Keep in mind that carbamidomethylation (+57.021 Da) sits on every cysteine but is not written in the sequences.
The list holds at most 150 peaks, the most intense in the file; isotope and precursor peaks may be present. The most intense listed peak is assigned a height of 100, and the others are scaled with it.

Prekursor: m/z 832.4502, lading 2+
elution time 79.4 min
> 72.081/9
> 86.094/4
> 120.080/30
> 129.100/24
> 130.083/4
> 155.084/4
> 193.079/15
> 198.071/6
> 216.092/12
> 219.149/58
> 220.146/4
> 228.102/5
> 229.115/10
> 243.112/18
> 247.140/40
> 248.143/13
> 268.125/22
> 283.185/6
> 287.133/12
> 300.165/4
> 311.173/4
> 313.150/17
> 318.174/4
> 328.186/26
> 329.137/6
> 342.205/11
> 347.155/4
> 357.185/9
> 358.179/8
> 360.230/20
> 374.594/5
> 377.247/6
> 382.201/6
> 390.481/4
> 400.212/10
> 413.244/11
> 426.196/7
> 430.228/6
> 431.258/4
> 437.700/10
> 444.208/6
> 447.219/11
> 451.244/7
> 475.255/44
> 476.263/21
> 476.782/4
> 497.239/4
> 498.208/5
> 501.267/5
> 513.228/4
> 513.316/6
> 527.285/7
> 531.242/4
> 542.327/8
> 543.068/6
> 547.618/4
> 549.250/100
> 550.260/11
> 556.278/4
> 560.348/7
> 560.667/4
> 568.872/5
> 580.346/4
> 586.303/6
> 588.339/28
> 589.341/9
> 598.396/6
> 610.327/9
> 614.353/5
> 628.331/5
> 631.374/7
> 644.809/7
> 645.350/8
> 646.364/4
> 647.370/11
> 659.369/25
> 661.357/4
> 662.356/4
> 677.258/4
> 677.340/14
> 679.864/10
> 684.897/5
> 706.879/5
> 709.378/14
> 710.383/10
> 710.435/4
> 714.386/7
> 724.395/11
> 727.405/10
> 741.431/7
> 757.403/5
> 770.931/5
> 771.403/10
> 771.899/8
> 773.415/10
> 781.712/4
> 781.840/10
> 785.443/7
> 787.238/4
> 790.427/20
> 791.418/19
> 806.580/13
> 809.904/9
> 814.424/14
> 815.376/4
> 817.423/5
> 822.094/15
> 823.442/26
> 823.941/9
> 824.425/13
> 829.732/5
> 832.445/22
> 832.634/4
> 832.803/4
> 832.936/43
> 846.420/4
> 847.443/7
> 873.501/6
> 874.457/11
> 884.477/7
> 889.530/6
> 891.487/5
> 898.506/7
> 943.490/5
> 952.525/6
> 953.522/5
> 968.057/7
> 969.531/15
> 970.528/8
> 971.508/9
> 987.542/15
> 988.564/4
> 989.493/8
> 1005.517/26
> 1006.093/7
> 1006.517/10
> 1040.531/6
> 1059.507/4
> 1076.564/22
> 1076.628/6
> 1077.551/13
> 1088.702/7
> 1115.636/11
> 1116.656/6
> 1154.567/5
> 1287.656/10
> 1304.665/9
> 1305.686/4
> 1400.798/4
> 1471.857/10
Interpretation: FVIDIANTLKPSTASS (0.99)
Modifications: none
Monoisotopic mass: 1662.8829 Da
Matched intensity: 50%
Bond coverage: 11 of 15
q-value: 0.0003
Precursor neutral mass: 1662.886 Da
Residues the ladder does not order: F1-V2, P11-T13
Fragment ions: imm V (72.081); imm L/I (86.094); imm F (120.080); y2 (193.079); a2 (219.149); int(ID) (229.115); b2 (247.140); b2 iso1 (248.143); int(ANT) (287.133); int(VID) (328.186); y4-H2O (347.155); b3 (360.230); int(PSTAS) (444.208); b4 (475.255); b4 iso1 (476.263); y6-H2O (531.242); y6 (549.250); b5 (588.339); b5 iso1 (589.341); a6 (631.374); b6 (659.369); y7 (677.340); y14++ (709.378); b14-H2O++ (727.405); b15-H2O++ (770.931); b15-NH3++ (771.403); b15-NH3++ iso1 (771.899); b7 (773.415); y8 (790.427); p-H2O++ (823.442); p-H2O++ iso1 (823.941); p++ (832.445); b8 (874.457); y9 (891.487); b9-H2O (969.531); b9-H2O iso1 (970.528); b9 (987.542); y10 (1005.517); y10 iso1 (1006.517); y11-NH3 (1059.507); y11 (1076.564); b10 (1115.636); y13-NH3 (1287.656); y13 (1304.665); b13 (1400.798)

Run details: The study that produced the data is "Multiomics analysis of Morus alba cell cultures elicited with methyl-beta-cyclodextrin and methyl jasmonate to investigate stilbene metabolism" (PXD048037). The sample originates from Morus alba. Sample conditions: material: suspension culture cells; extract: total protein, phenol extraction, tryptic digest. Protease used: trypsin. Spectra from 6550 iFunnel Q-TOF LC/MS, fragmentation method CID.